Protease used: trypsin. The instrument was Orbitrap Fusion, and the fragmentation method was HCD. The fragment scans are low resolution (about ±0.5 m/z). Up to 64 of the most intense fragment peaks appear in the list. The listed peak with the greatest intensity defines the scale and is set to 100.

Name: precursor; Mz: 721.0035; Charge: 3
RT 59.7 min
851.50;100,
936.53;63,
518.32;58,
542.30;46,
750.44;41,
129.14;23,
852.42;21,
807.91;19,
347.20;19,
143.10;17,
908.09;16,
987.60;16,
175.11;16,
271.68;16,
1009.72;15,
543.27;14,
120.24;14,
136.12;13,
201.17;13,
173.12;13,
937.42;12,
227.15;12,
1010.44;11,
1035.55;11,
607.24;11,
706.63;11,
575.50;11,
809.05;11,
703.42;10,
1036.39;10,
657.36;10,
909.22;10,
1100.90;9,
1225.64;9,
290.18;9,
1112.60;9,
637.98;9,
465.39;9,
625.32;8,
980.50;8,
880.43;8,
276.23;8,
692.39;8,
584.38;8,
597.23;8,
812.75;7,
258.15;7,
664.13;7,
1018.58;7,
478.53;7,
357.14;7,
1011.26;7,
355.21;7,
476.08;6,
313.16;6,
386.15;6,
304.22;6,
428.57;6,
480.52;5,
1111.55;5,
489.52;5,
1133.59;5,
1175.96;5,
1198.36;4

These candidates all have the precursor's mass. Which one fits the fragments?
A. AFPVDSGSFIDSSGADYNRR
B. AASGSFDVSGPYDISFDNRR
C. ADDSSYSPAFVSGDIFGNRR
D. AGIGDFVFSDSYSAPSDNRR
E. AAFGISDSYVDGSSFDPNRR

Option E: AAFGISDSYVDGSSFDPNRR.

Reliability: 99%
Labelled peaks: imm(F) at 120.24 | imm(Y) at 136.12 | b2 at 143.10 | y1 at 175.11 | y4^2 at 271.68 | b3 at 290.18 | y2-18 at 313.16 | b4 at 347.20 | y9^2 at 518.32 | y4 at 542.30 | y4 iso1 at 543.27 | y11^2 at 625.32 | y5 at 657.36 | y13^2 at 750.44 | y14^2 at 807.91 | y15^2 at 851.50 | y16^2 at 908.09 | y17^2 at 936.53 | y18^2 at 1010.44 | y9-17 at 1018.58 | y9 at 1035.55 | y10-17 at 1133.59